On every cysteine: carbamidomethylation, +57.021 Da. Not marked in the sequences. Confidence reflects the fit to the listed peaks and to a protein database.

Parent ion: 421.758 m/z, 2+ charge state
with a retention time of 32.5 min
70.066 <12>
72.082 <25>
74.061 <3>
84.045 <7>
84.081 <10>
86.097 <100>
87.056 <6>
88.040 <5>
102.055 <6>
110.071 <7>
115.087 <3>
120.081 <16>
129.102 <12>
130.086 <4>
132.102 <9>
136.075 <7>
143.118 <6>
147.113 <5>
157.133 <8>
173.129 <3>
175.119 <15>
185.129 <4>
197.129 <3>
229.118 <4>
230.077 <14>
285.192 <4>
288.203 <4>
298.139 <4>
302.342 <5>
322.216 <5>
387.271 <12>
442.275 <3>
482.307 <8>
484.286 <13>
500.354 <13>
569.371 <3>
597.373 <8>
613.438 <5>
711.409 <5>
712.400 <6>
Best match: DNILVIR
Reliability: 0.99
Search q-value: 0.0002 | Measured neutral mass: 841.501 Da | Stretches of unproven order: D1-N2
Ions assigned:
175.12: y1
288.20: y2
387.27: y3
500.35: y4
613.44: y5
230.08: b2
88.04: a1
72.08: V immonium
86.10: L/I immonium
87.06: N immonium

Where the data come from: The specimen is from Giardia duodenalis assemblage B. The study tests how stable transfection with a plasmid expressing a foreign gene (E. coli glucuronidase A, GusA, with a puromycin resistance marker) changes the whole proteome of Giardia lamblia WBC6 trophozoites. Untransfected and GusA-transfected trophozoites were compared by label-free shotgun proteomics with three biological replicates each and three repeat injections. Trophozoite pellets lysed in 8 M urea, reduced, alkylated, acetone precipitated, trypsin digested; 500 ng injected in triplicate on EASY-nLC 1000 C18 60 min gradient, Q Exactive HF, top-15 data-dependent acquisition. Conditions of this sample: strain: WBC6; material: trophozoites; genotype: wild type (untransfected); medium: modified TYI-S-33. The protease used was trypsin. Fragmentation was carried out by HCD, with Q Exactive HF as the instrument.